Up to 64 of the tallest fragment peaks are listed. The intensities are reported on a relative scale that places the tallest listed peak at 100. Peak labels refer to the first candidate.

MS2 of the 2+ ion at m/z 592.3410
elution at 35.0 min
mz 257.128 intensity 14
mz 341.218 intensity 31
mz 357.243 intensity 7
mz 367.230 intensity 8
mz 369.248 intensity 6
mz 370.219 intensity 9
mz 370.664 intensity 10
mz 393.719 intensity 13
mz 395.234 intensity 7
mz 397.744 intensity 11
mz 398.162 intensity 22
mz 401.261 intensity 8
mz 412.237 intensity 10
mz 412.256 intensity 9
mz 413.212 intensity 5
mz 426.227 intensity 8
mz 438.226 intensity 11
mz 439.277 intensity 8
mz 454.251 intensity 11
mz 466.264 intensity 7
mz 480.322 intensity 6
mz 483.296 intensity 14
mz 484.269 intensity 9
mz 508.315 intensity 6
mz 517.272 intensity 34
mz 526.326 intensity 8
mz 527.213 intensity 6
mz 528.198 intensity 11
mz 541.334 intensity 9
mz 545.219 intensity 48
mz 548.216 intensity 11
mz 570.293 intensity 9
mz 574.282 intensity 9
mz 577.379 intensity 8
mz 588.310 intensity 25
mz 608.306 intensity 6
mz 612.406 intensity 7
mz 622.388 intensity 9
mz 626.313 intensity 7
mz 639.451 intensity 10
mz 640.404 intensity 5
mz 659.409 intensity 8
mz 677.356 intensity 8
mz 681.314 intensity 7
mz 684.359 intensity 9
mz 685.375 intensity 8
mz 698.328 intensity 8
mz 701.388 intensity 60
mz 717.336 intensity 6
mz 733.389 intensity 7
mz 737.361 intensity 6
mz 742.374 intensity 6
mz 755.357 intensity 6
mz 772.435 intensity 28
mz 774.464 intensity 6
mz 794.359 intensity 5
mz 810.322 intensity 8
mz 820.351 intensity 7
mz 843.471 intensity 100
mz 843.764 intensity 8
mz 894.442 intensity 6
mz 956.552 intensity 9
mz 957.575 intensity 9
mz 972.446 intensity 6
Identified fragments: y5 (517.272), y6 (588.310), y7 (701.388), y8 (772.435), y9 (843.471), y10 (956.552), b3 (341.218), b4 (412.256), b5 (483.296), y6-H2O (570.293), y7-NH3 (684.359), b4-NH3 (395.234), b5-NH3 (466.264), int(LIAA) (369.248)
Possible peptides:
* NLIAAIAPSTGR (confidence 99%)
Modified residues: none
Monoisotopic mass: 1182.6721 Da
Precursor error: -3.9 ppm
Protein: DNA polymerase I (polA, A0A0H3CCK5)
Position in protein: 674-685
Order not fixed by the main ion series: N1-L2, P8-R12

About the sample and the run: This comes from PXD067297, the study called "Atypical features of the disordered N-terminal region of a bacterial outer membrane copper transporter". Sample origin: Caulobacter vibrioides NA1000. Conditions of this sample: strain: NA1000; medium: PYE. The proteins underwent trypsin digestion. Acquisition was done on timsTOF Pro.